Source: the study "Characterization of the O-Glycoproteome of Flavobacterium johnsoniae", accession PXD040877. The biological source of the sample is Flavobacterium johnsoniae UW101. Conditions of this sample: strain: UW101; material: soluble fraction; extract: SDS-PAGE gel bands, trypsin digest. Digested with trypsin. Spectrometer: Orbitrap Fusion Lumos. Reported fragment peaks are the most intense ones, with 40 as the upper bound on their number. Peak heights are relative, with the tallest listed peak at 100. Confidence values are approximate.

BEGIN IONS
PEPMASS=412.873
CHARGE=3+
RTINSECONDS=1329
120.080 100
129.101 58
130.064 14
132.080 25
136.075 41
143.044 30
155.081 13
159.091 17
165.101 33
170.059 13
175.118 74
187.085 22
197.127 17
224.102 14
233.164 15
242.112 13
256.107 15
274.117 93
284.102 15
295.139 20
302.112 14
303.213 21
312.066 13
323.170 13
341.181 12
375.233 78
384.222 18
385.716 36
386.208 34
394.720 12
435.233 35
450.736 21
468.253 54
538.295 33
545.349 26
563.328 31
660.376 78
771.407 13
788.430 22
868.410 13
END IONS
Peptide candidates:
1) DWFQDNKKR	high
Chemical formula: C55H81N17O16
Calculated mass: 1235.6047 Da
Matched intensity: 50%
Cleavages seen: 6 of 8
Species: Flavobacterium johnsoniae
Assigned peaks: 175.118 (y1), 303.213 (y2), 545.349 (y4), 660.376 (y5), 788.430 (y6), 394.720 (y6^2), 468.253 (y7^2), 302.112 (b2), 771.407 (y6-17), 385.716 (y6-18^2), 386.208 (y6-17^2), 284.102 (b2-18), 274.117 (a2), 120.080 (imm. F), 159.091 (imm. W)